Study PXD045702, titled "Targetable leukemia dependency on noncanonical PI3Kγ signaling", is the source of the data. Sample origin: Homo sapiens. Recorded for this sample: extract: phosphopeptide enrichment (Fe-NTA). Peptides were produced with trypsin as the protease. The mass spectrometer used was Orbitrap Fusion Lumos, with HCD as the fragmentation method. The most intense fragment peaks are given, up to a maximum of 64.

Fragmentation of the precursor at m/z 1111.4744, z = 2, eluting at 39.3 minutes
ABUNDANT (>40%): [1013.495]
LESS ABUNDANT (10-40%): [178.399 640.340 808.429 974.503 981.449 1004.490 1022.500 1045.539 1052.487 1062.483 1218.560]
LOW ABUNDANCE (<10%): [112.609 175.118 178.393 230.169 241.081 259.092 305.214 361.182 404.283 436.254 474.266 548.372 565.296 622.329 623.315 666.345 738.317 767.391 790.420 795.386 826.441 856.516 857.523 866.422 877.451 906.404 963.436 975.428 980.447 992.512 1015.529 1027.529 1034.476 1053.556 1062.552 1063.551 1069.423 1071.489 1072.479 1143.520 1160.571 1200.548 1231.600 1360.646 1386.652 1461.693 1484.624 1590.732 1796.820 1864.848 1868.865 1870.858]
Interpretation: (+304.21)-METEADAPS(+79.97)PAPS(+79.97)LGER
Assignment confidence: confident
Mods: a TMTpro tag on the N-terminus, phosphorylation on S9 and phosphorylation on S13
Formula: C80[13C]7H143N21[15N]2O38P2S
Calculated monoisotopic mass: 2220.9336 Da
Error: +0.3 ppm
From protein: Chromodomain-helicase-DNA-binding protein 3 (CHD3, Q12873)
Residues: 1593-1609
Organism: Homo sapiens
Precursor neutral mass: 2220.934 Da
Marked peaks:
- 175.118: y1
- 305.214: intact tag
- 361.182: y3
- 436.254: b1
- 474.266: y4
- 565.296: b2
- 640.340: y6-H3PO4
- 666.345: b3
- 738.317: y6
- 767.391: a4
- 795.386: b4
- 808.429: y8-H3PO4
- 866.422: b5
- 906.404: y8
- 963.436: b6-H2O
- 975.428: y9-H3PO4
- 981.449: b6
- 1034.476: b7-H2O
- 1052.487: b7
- 1062.483: prec-H3PO4 2+
- 1072.479: y10-H3PO4
- 1143.520: y11-H3PO4
- 1218.560: b9-H3PO4
- 1386.652: b11-H3PO4
- 1484.624: b11